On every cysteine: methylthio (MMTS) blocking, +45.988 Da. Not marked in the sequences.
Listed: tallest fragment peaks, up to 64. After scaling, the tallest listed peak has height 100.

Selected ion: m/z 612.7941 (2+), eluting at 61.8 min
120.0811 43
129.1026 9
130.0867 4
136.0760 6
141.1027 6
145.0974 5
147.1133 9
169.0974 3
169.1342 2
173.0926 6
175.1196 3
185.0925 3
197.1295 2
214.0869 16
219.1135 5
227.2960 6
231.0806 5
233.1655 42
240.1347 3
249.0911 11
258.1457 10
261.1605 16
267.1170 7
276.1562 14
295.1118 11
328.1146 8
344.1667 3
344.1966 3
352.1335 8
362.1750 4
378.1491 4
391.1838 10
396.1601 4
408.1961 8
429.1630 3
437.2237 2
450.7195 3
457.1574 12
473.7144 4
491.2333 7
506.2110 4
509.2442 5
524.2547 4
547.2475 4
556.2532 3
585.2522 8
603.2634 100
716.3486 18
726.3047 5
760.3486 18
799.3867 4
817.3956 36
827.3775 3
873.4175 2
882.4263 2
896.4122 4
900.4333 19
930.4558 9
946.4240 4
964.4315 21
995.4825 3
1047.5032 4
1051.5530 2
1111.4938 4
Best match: LFM[+15.9949]TLPDDEK 0.99
Mods: oxidation on M3 | Theoretical neutral mass: 1223.5744 Da | Mass error: -0.6 ppm | Bonds covered: 9 of 9 | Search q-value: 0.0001 | Protein match: Oil body-associated protein 1A (OBAP1A, Q9ZVY7)
Matched peaks:
120.0811 imm(F)
129.1026 y1-H2O
130.0867 y1-NH3
147.1133 y1
231.0806 int(M[+15.9949]T-H2O)
233.1655 a2
249.0911 int(M[+15.9949]T)
258.1457 y2-H2O
261.1605 b2
267.1170 int(FM[+15.9949]-CO)
276.1562 y2
295.1118 int(FM[+15.9949])
328.1146 int(PDD)
344.1667 int(M[+15.9949]TL-H2O)
344.1966 b3-CH4SO
362.1750 int(M[+15.9949]TL)
378.1491 int(FM[+15.9949]T-H2O)
391.1838 y3
396.1601 int(FM[+15.9949]T)
408.1961 b3
457.1574 int(PDDE)
473.7144 y8-H2O(2+)
491.2333 b4-H2O
506.2110 y4
509.2442 b4
524.2547 y9-CH4SO(2+)
547.2475 y9-H2O(2+)
556.2532 y9(2+)
585.2522 y5-H2O
603.2634 y5
716.3486 y6
799.3867 y7-H2O
817.3956 y7
900.4333 y8-CH4SO
946.4240 y8-H2O
964.4315 y8
1047.5032 y9-CH4SO
1111.4938 y9

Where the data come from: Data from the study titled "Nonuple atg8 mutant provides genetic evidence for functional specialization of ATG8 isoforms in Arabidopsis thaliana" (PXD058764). This sample is of Arabidopsis thaliana origin. Recorded for this sample: strain: Col-0; material: seedlings, 7-day-old; extract: streptavidin pull-down of biotinylated proteins, on-bead trypsin digest. enzyme=trypsin. Mass spectrometer: Orbitrap Exploris 480. Fragmentation method: HCD.